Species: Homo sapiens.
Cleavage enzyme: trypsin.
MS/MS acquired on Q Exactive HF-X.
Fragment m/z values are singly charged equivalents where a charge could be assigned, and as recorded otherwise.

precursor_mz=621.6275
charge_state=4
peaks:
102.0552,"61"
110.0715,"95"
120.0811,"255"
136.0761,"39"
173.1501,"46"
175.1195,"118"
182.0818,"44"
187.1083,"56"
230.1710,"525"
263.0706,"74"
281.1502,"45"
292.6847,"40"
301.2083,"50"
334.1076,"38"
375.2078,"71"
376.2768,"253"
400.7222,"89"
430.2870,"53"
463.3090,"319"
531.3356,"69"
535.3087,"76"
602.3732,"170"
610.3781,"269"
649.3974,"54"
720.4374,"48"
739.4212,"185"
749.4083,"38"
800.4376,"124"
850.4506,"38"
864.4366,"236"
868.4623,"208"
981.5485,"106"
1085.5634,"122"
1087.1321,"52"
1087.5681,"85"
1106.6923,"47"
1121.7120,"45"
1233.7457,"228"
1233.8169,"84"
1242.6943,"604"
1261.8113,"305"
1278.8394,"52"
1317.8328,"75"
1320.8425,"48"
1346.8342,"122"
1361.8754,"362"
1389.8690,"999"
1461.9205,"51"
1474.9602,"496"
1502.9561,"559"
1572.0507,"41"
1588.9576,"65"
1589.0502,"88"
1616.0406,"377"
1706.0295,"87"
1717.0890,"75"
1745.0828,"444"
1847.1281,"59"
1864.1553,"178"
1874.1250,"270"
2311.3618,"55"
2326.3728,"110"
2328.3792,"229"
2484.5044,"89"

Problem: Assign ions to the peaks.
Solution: 376.2768: y1 +K[TMT6plex], 463.3090: y2 +S, 610.3781: y3 +F, 739.4212: y4 +E, 868.4623: y5 +E, 981.5485: y6 +L, 1261.8113: b5, 1389.8690: b6 +Q, 1502.9561: b7 +I, 1616.0406: b8 +L, 1745.0828: b9 +E, 1874.1250: b10 +E, 850.4506: y5-H2O, 1233.8169: a5, 1361.8754: a6, 1474.9602: a7, 1717.0890: a9, 102.0552: imm. E, 120.0811: imm. F, 230.1710: whole tag

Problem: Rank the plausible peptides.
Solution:
* [TMT6plex]-SK[TMT6plex]TK[TMT6plex]EQILEEFSK[TMT6plex] 99%

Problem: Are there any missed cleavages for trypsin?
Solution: Yes, 2: after K2 and K4.